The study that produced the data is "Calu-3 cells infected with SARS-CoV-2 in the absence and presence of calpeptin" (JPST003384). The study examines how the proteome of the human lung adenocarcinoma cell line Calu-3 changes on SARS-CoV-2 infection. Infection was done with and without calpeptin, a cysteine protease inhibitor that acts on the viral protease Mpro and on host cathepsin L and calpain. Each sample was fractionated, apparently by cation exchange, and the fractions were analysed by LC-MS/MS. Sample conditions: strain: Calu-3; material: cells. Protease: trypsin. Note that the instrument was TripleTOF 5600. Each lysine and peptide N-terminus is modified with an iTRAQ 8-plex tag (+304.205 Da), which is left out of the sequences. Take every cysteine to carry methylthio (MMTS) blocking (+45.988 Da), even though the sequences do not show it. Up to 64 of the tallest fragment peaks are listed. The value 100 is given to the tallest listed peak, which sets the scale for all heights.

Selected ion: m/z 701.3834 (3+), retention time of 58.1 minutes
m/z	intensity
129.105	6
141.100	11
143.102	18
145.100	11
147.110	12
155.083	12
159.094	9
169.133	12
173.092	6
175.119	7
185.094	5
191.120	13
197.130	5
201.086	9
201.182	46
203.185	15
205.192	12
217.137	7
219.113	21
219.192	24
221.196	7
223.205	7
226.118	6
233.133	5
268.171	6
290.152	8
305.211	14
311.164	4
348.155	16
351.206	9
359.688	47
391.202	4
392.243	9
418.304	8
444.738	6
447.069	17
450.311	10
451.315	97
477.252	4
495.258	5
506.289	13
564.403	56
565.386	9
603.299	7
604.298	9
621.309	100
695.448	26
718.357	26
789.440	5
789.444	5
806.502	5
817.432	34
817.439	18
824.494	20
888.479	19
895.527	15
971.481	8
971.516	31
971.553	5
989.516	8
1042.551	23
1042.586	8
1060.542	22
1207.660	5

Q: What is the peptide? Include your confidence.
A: SNDPVATAFAEMLK (99%)

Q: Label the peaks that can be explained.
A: 451.315 is y1 +K | 564.403 is y2 +L | 695.448 is y3 +M | 824.494 is y4 +E | 895.527 is y5 +A | 1042.586 is y6 +F | 392.243 is b1 +S | 506.289 is b2 +N | 621.309 is b3 +D | 718.357 is b4 +P | 817.439 is b5 +V | 888.479 is b6 +A | 989.516 is b7 +T | 1060.542 is b8 +A | 603.299 is b3-H2O | 604.298 is b3-NH3 | 971.516 is b7-H2O | 1042.551 is b8-H2O | 789.440 is a5 | 155.083 is int AT-H2O | 169.133 is int PV-CO | 173.092 is int AT | 191.120 is int AF-CO | 197.130 is int PV | 201.086 is int AE | 219.113 is int AF | 348.155 is int FAE | 305.211 is intact tag

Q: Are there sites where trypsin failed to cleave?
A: None.

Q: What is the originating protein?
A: Tropomodulin-3 (TMOD3, Q9NYL9), residues 239 to 252.